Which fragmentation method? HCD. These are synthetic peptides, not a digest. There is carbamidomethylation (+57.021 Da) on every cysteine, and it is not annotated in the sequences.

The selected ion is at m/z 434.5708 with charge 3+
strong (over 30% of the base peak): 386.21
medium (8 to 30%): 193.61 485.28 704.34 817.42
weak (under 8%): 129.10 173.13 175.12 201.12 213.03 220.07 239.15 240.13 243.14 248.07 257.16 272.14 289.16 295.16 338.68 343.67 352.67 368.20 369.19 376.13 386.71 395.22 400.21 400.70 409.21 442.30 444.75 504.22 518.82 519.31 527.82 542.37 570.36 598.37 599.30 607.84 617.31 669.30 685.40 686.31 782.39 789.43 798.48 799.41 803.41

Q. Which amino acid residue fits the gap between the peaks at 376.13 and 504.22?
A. The interval measures 128.09 and matches lysine (K), residue mass 128.09.

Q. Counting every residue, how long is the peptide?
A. The peptide is 11 residues long.

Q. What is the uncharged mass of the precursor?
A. In daltons, 1300.691, from (m/z − 1.00728) × 3.

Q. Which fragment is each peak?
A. 175.12 -> y1, 289.16 -> y2, 386.21 -> y3, 193.61 -> y3++, 485.28 -> y4, 243.14 -> y4++, 598.37 -> y5, 685.40 -> y6, 798.48 -> y7, 527.82 -> y9++, 607.84 -> y10++, 248.07 -> b2, 376.13 -> b3, 504.22 -> b4, 617.31 -> b5, 704.34 -> b6, 352.67 -> b6++, 817.42 -> b7, 409.21 -> b7++, 272.14 -> y2-NH3, 368.20 -> y3-H2O, 369.19 -> y3-NH3, 518.82 -> y9-H2O++, 519.31 -> y9-NH3++, 599.30 -> b5-H2O, 343.67 -> b6-H2O++, 799.41 -> b7-H2O, 400.21 -> b7-H2O++, 400.70 -> b7-NH3++, 220.07 -> a2, 789.43 -> a7, 173.13 -> int. LS-CO, 201.12 -> int. LS, 257.16 -> int. QK, 442.30 -> int. KLSL

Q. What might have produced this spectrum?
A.
1. SCQKLSLVPNR - firm, 99%

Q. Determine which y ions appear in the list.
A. y1, y2, y3, y4, y5, y6, y7, y9 and y10.